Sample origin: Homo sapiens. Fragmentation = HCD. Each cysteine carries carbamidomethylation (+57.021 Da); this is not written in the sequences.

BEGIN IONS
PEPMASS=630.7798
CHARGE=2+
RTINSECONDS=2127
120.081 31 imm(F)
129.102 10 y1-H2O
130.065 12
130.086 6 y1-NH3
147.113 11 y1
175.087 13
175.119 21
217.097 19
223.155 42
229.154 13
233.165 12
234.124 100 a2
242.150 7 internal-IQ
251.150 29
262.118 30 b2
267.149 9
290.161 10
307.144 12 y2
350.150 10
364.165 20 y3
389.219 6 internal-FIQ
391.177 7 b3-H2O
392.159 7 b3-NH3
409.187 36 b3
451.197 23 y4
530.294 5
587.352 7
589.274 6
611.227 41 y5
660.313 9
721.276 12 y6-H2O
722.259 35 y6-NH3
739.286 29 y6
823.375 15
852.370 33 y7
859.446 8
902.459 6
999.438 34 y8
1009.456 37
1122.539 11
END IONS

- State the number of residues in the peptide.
  A total of 10 residues.

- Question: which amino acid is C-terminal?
  K = lysine.

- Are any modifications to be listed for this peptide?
  None.

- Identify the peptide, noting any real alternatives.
  NFFIQCSGCK - high, 99%